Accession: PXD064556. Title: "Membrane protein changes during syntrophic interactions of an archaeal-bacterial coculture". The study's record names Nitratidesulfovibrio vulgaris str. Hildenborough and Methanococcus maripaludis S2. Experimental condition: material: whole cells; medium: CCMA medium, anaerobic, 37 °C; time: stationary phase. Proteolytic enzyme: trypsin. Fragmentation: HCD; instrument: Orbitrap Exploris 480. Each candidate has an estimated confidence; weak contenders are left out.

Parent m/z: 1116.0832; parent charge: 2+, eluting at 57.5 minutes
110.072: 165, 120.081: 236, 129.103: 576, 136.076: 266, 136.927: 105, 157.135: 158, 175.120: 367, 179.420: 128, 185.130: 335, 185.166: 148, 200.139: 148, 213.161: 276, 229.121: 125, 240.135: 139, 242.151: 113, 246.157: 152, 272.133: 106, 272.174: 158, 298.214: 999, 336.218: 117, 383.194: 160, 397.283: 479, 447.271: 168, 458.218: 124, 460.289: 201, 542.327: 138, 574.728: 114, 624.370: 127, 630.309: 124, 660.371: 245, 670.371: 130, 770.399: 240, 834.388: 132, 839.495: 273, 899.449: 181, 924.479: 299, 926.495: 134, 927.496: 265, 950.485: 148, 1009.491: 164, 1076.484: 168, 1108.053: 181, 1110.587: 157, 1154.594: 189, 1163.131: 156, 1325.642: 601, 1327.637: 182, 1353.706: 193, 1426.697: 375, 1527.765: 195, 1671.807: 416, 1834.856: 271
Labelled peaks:
175.12 y1 +R
246.16 y2 +A
460.29 y4 +TI
660.37 y6 +AE
924.48 y8 +YT
1325.64 y12
1426.70 y13 +T
1834.86 y17
185.13 b2 +AL
298.21 b3 +I
397.28 b4 +V
157.14 a2
185.17 IV-CO internal
213.16 IV internal
136.08 imm(Y)
Proposed peptide: ALIVYGSTTGNTEYTAETIAR
Match confidence: 0.90
PTMs: none
Molecular formula: C97H155N25O35
Calculated mass: 2230.1117 Da
Cleavages seen: 10 of 20
From protein: Flavodoxin (DVU_2680, P00323)
Stretches of unproven order: A1-L2, Y5-T8, G10-E13, Y14-T15, A16-E17, T18-I19